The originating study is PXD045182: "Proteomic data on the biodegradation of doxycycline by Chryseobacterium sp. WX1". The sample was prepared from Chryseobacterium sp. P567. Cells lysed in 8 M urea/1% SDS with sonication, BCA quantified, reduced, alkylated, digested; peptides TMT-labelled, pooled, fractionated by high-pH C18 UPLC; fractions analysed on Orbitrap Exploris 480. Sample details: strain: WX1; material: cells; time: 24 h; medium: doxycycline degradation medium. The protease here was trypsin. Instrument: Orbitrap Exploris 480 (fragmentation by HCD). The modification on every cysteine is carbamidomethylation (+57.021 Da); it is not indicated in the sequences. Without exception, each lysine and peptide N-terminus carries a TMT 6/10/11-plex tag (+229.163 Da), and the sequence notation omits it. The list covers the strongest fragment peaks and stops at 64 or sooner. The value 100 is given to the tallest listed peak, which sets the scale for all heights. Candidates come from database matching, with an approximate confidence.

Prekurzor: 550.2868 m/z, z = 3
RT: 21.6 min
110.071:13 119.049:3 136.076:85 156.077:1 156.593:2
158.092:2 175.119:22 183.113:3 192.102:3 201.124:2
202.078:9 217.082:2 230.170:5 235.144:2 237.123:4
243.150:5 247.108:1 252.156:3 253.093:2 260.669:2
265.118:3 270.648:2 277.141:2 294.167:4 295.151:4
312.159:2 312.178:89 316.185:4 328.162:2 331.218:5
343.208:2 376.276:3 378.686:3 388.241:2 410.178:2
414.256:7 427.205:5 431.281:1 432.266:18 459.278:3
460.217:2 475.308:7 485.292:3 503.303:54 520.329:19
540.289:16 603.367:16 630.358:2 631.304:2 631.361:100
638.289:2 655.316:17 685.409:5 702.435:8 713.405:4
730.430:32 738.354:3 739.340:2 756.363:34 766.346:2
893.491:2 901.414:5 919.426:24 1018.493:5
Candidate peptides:
#1 TTAQVYTDLN(+0.98)HR - 99%
Formula: C68[13C]4H114N19[15N]O24
Precursor error: -2.0 ppm
Share of listed intensity explained: 88%
Bond coverage: 11 of 11
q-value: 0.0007
Neutral mass: 1647.839 Da
Order not shown by the fragments: none
Fragment annotation: 175.119 y1, 312.178 y2, 156.593 y2++, 427.205 y3, 540.289 y4, 270.648 y4++, 655.316 y5, 328.162 y5++, 756.363 y6, 378.686 y6++, 919.426 y7, 460.217 y7++, 1018.493 y8, 331.218 b1, 432.266 b2, 503.303 b3, 631.361 b4, 730.430 b5, 893.491 b6, 158.092 y1-NH3, 294.167 y2-H2O, 295.151 y2-NH3, 410.178 y3-NH3, 638.289 y5-NH3, 738.354 y6-H2O, 739.340 y6-NH3, 901.414 y7-H2O, 414.256 b2-H2O, 485.292 b3-H2O, 713.405 b5-NH3, 475.308 a3, 603.367 a4, 702.435 a5, 217.082 TD internal, 237.123 YT-CO internal, 247.108 YT-H2O internal, 253.093 N(+0.98)H internal, 265.118 YT internal, 110.071 immonium H, 136.076 immonium Y, 230.170 cleaved tag